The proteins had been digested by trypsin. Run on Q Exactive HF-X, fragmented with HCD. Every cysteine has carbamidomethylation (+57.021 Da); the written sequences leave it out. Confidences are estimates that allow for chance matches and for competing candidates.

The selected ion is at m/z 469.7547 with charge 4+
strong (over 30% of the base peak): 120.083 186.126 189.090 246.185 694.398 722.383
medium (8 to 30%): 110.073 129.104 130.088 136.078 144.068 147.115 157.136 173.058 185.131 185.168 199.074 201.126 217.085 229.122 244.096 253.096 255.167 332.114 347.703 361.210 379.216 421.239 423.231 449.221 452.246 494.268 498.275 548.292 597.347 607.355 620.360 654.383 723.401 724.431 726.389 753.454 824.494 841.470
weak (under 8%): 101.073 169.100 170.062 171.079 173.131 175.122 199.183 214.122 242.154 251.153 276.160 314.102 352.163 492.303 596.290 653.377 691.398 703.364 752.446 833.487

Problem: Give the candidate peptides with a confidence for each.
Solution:
  LQHLQATDGAFPVHDVK (near certain, 99%)

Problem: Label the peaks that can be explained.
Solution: 120.08 F immonium, 694.40 y6+, 246.19 y2+, 129.10 y1-H2O+, 147.12 y1+, 597.35 y5+, 449.22 internal PVHD, 498.28 y4+, 379.22 b3+, 244.10 internal DGA, 347.70 y6++, 110.07 H immonium, 130.09 y1-NH3+, 548.29 internal PVHDV, 620.36 b5+, 361.21 y3+, 841.47 y7+, 421.24 y7++, 101.07 Q immonium, 492.30 b4+, 691.40 b6+, 242.15 b2+
Probably co-isolated: DTDLAFEK, 2+, precursor 469.73. Ions: 217.09 b2+, 276.16 y2+, 332.11 b3+, 423.23 y3+, 494.27 y4+, 607.36 y5+, 722.38 y6+